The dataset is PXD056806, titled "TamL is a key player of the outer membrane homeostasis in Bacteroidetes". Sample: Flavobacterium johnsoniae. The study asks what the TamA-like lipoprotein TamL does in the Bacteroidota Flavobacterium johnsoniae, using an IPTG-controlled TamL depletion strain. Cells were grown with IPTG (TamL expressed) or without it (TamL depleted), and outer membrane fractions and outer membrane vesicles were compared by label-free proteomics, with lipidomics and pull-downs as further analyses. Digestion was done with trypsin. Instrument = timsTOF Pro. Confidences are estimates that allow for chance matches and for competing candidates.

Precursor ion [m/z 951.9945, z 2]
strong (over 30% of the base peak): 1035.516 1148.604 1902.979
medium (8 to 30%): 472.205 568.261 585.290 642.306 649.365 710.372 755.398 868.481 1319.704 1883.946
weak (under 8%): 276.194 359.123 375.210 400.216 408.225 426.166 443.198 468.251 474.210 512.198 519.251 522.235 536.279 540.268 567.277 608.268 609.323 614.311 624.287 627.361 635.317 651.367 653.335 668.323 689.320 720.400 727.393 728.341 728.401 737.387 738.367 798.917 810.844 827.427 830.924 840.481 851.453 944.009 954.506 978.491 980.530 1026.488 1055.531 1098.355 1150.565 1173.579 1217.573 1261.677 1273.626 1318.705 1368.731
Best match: LENDLGILGEEALQNFK
Confidence: 99%
Molecular formula: C84H135N21O29
Calculated mass: 1901.9735 Da
Precursor error: +0.5 ppm
Bonds covered: 11 of 16
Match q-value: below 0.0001
Neutral mass: 1901.974 Da
Peak assignments: 408.225 -> y3 | 536.279 -> y4 | 649.365 -> y5 | 720.400 -> y6 | 978.491 -> y8 | 1035.516 -> y9 | 1148.604 -> y10 | 1261.677 -> y11 | 1318.705 -> y12 | 830.924 -> y15^2 | 472.205 -> b4 | 585.290 -> b5 | 642.306 -> b6 | 755.398 -> b7 | 868.481 -> b8 | 519.251 -> y4-NH3 | 567.277 -> b5-H2O | 568.261 -> b5-NH3 | 624.287 -> b6-H2O | 737.387 -> b7-H2O | 738.367 -> b7-NH3 | 851.453 -> b8-NH3 | 840.481 -> a8 | 1902.979 -> prec | 359.123 -> internal END